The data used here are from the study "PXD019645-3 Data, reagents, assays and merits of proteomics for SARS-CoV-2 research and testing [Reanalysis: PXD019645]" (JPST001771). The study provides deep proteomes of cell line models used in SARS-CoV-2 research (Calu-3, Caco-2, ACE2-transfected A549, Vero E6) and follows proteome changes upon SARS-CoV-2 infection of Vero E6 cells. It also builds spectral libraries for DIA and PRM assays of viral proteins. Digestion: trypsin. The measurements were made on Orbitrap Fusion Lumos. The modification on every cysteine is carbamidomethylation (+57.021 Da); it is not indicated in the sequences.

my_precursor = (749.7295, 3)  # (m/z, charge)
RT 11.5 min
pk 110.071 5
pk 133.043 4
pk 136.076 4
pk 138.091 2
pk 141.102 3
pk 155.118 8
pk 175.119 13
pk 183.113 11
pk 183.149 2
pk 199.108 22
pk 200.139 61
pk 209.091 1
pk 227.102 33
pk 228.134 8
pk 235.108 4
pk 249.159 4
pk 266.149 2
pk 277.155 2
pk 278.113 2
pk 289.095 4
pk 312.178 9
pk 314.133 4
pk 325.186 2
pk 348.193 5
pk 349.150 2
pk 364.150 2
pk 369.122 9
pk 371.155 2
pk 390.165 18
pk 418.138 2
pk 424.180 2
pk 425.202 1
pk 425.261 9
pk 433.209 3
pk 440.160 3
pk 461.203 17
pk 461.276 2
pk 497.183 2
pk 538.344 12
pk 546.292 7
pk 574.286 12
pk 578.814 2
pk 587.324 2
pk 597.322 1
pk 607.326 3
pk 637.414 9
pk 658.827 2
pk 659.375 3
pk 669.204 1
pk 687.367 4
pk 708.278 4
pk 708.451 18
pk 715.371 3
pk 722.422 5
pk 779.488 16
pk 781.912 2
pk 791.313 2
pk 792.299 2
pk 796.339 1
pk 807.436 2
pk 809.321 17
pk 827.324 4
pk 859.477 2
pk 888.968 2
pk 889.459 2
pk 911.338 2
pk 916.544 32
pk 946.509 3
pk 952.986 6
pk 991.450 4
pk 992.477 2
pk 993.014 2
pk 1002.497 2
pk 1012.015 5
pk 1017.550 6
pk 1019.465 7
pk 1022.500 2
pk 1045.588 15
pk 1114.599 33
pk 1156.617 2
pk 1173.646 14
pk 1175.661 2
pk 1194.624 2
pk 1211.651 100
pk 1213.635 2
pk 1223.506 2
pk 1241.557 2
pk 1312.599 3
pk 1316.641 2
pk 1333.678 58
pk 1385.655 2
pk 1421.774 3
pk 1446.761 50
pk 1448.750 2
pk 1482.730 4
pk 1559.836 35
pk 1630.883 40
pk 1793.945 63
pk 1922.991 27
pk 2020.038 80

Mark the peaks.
{"175.119": "y1", "312.178": "y2", "425.261": "y3", "538.344": "y4", "637.414": "y5", "708.451": "y6", "779.488": "y7", "916.544": "y8", "1045.588": "y9", "1173.646": "y10", "587.324": "y10²⁺", "1333.678": "y11", "1446.761": "y12", "1559.836": "y13", "1630.883": "y14", "1793.945": "y15", "1922.991": "y16", "2020.038": "y17", "228.134": "b2", "325.186": "b3", "1156.617": "y10-NH3", "578.814": "y10-NH3²⁺", "1316.641": "y11-NH3", "658.827": "y11-NH3²⁺", "715.371": "y12-NH3²⁺", "807.436": "y14-NH3²⁺", "888.968": "y15-NH3²⁺", "952.986": "y16-H2O²⁺", "200.139": "a2", "199.108": "int. PE-CO", "209.091": "int. PE-H2O", "227.102": "int. PE", "235.108": "int. YA", "289.095": "int. CQ", "348.193": "int. YAL", "364.150": "int. EYA", "390.165": "int. PEY", "418.138": "int. CQE", "461.203": "int. PEYA", "461.276": "int. YALL", "574.286": "int. PEYAL", "687.367": "int. PEYALL", "110.071": "imm. H", "133.043": "imm. C(cam)", "136.076": "imm. Y"}

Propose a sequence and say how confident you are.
{"NLPEYALLCQEHAAVLLHR": 0.99}

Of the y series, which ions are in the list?
y1, y2, y3, y4, y5, y6, y7, y8, y9, y10, y11, y12, y13, y14, y15, y16 and y17.

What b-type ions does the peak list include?
b2 and b3.

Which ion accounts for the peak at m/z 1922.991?
The signal at m/z 1922.991 corresponds to y16, namely the last 16 residues (EYALLCQEHAAVLLHR), charge 1+.